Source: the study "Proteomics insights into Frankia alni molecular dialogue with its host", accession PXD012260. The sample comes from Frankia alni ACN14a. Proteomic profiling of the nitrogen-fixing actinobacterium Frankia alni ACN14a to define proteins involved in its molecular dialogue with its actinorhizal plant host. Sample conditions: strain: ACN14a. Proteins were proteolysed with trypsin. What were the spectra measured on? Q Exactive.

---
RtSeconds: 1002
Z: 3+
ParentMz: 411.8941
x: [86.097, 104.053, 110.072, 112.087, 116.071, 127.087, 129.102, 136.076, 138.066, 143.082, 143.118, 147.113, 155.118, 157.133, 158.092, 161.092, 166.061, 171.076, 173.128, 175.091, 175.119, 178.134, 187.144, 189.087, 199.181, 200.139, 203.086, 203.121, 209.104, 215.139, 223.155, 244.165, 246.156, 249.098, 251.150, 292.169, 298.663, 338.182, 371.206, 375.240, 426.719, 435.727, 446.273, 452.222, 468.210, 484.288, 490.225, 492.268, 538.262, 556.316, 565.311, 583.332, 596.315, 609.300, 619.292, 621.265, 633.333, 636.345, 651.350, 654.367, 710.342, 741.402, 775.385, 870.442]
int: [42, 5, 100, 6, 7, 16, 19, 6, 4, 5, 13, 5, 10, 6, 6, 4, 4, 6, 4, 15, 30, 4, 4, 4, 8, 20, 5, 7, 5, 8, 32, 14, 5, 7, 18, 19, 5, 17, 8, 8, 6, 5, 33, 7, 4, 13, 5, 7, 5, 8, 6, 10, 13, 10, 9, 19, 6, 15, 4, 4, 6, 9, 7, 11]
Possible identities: {"HIIESAHASLR": 0.99}
Intensity explained: 51%; Neutral mass: 1232.660 Da; Residues whose order the peaks leave open: H1-I2, S9-L10
Annotated peaks: 86.097 Imm-L/I, 110.072 Imm-H, 112.087 Imm-R-NH3, 158.092 y(1)-NH3, 175.119 y(1), 209.104 AH internal, 223.155 a(2), 251.150 b(2), 292.169 y(5)²⁺, 371.206 y(7)²⁺, 375.240 y(3), 426.719 y(8)-H2O²⁺, 435.727 y(8)²⁺, 446.273 y(4), 492.268 y(9)²⁺, 565.311 y(5)-H2O, 583.332 y(5), 633.333 b(6)-H2O, 651.350 b(6), 654.367 y(6), 741.402 y(7), 870.442 y(8)